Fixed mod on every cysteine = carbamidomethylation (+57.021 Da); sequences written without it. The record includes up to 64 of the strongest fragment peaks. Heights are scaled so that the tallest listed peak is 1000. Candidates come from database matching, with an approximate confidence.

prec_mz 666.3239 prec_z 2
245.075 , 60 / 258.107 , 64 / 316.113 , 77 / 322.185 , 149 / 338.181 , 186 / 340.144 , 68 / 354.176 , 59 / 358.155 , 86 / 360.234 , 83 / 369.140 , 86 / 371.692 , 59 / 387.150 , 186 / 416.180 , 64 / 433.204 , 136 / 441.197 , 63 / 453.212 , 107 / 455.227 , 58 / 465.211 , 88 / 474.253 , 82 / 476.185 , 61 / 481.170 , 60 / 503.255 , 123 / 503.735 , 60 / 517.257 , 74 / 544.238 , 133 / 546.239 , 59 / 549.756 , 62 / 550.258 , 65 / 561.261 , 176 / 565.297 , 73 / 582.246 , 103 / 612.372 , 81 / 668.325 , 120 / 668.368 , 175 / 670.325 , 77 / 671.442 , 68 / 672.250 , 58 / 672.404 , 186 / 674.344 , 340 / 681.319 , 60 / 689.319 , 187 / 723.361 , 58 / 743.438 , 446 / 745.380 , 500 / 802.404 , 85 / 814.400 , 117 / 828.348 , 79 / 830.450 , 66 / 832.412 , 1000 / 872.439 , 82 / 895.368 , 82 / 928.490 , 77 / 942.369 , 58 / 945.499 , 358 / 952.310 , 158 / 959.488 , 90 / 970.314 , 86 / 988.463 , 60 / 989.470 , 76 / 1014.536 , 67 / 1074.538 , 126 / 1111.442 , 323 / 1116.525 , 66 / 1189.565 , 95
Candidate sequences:
1) AADELSALQEER (0.99)
Elemental formula: C54H90N16O23 | Precursor error: -2.4 ppm | Matched intensity: 42% | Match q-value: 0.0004 | Neutral mass: 1330.633 Da
Peak labels: internal-DE (245.08), b3 (258.11), internal-ADE (316.11), b4-H2O (369.14), b4 (387.15), y3-NH3 (416.18), y3 (433.20), y4-NH3 (544.24), y4 (561.26), y5 (674.34), y6 (745.38), y7-H2O (814.40), y7 (832.41), y8 (945.50), y9 (1074.54), y10 (1189.57)
Probably co-isolated: NVQDAIADAEQR [z=2] - y4 (503.26), y6 (689.32), y7 (802.40), y9 (988.46), y10 (1116.53)

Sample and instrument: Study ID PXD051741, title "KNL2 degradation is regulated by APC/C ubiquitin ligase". Organism(s): Arabidopsis thaliana. Recorded for this sample: extract: IgG bead affinity purification, in-gel tryptic digest. Proteins were cut into peptides with trypsin. What were the spectra measured on? maXis.